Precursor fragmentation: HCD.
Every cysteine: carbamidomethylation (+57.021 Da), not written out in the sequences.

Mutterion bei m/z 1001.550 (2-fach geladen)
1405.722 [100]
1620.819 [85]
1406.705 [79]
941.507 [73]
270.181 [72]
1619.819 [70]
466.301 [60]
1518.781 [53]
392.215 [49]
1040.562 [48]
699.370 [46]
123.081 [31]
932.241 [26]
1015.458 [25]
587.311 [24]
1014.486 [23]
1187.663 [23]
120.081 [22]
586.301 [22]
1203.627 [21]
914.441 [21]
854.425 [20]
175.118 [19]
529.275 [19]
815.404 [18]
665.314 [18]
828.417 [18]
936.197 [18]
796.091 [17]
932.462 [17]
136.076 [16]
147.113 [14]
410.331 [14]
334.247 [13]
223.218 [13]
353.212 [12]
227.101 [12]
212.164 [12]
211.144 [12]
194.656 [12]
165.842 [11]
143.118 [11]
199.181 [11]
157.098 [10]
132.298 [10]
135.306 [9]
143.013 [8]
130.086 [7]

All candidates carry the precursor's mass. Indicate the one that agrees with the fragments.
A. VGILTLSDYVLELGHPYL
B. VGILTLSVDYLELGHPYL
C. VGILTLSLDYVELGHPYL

A. Totals of matched b and y ions: 13 for A, 11 for B and 10 for C.

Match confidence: firm
Explained peaks: y3 (392.22); y4 (529.28); y5 (586.30); y6 (699.37); y7 (828.42); y8 (941.51); y9 (1040.56); y10 (1203.63); y12 (1405.72); y13 (1518.78); y14 (1619.82); b2 (157.10); b3 (270.18); b5-18 (466.30); imm(Y) (136.08); y14 13C (1620.82)